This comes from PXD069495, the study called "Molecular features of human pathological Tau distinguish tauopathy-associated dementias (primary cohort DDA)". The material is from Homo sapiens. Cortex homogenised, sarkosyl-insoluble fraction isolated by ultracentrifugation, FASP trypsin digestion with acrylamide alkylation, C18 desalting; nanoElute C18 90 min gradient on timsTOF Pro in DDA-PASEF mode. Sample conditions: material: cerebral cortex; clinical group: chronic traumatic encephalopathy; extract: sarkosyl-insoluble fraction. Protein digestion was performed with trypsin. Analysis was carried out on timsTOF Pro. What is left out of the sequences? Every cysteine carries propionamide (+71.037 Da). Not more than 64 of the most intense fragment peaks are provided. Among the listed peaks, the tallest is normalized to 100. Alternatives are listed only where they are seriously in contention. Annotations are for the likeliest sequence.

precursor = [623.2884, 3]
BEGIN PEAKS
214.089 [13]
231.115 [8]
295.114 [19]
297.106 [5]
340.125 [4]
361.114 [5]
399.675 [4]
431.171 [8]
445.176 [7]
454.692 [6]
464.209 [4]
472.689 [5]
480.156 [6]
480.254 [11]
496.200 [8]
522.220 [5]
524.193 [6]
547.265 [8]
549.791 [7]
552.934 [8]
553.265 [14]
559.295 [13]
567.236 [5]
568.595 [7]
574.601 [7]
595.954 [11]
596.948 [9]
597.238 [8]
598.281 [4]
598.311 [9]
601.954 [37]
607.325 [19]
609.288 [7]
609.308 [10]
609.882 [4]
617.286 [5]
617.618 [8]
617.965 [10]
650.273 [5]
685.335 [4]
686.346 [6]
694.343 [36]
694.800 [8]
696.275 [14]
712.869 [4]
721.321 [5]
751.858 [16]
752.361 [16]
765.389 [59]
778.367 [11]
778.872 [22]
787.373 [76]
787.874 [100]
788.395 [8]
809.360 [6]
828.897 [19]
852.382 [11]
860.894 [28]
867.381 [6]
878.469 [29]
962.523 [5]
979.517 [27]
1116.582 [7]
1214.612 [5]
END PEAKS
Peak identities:
- y4, 480.254
- y5, 609.308
- y7, 765.389
- y8, 878.469
- y9, 979.517
- y10, 1116.582
- y11 2+, 607.325
- y12 2+, 694.343
- y13 2+, 751.858
- y14 2+, 787.373
- y15 2+, 860.894
- b2, 295.114
- b7 2+, 445.176
- b12 2+, 694.800
- y10-H2O 2+, 549.791
- y11-H2O 2+, 598.311
- y12-H2O 2+, 685.335
- y14-H2O 2+, 778.367
- y14-NH3 2+, 778.872
- y15-CH4SO 2+, 828.897
- y15-NH3 2+, 852.382
- b2-CH4SO, 231.115
- prec-CH4SO 3+, 601.954
- prec-H2O 3+, 617.286
- prec-NH3 3+, 617.618
- int(DCPH), 524.193
- y13 2+ M+1, 752.361
- y14 2+ M+1, 787.874
Plausible peptides:
* FM(ox)ADCPHTIGVEFGTR (secure, 99%)
Modifications: oxidation on M2
Theoretical neutral mass: 1866.8393 Da
Precursor mass error: +2.2 ppm
Matched intensity: 71%
Source protein: Ras-related protein Rab-14 (RAB14, P61106)
Species: Homo sapiens
Observed mass: 1866.843 Da
Stretches of unproven order: G10-V11, F13-R16